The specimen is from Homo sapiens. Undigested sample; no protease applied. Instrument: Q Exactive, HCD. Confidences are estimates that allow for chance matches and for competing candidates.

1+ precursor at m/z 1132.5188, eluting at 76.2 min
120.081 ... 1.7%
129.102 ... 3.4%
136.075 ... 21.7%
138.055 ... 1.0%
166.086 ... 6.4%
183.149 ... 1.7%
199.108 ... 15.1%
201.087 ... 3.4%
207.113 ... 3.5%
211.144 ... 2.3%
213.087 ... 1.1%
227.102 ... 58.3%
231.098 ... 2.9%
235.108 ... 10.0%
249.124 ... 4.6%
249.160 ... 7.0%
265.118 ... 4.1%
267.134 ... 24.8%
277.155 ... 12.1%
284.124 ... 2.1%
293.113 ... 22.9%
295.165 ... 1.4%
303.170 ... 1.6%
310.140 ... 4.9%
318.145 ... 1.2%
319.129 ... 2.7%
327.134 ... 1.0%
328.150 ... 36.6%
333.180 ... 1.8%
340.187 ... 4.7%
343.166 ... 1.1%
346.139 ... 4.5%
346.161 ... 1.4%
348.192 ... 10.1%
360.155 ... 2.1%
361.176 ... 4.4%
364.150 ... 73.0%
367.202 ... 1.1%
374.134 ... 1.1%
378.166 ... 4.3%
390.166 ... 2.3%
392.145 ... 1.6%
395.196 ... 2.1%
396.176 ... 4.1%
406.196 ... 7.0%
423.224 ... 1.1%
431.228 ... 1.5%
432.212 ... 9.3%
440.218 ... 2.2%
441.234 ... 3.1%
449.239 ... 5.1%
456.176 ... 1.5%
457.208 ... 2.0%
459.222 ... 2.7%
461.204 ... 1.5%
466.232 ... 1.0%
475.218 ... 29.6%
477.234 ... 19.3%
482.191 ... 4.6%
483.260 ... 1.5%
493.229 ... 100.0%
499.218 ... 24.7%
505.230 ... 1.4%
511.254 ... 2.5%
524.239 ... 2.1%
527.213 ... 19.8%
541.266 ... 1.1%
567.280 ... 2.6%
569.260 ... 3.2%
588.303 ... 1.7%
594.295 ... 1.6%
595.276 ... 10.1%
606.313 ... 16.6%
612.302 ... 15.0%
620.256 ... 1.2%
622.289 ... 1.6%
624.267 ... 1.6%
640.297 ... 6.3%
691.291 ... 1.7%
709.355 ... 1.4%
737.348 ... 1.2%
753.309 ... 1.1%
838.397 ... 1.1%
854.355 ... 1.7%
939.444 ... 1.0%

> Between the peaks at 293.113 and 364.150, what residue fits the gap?
That is a gap of 71.037, so it matches alanine (A) (residue mass 71.037).

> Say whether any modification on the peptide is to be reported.
No, none.

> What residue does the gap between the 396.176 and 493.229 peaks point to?
The gap equals 97.053 and corresponds to proline (P), which has a residue mass of 97.053.

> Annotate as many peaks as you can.
y1 = 166.086, y2 = 267.134, y3 = 396.176, y4 = 493.229, y5 = 606.313, b2 = 293.113, b3 = 364.150, b4 = 527.213, b5 = 640.297, b6 = 737.348, y2-H2O = 249.124, y3-H2O = 378.166, y4-H2O = 475.218, y5-H2O = 588.303, b5-H2O = 622.289, a2 = 265.118, a4 = 499.218, a5 = 612.302, a6 = 709.355, LP-CO internal = 183.149, PE-CO internal = 199.108, EA internal = 201.087, AY-CO internal = 207.113, LP internal = 211.144, ET-H2O internal = 213.087, PE internal = 227.102, ET internal = 231.098, AY internal = 235.108, YL-CO internal = 249.160, YL internal = 277.155, PET-H2O internal = 310.140, PET internal = 328.150, LPE internal = 340.187, AYL internal = 348.192, LPET internal = 441.234, EAYL internal = 477.234, immonium F = 120.081, immonium Y = 136.075

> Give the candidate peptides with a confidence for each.
YEAYLPETF (99%)

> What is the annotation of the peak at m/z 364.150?
That peak, m/z 364.150, is b3: the first 3 residues (YEA), charge 1+.

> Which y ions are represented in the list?
y1, y2, y3, y4 and y5.

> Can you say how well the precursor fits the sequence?
Since the calculated m/z is 1132.5197, the error works out to -0.8 ppm.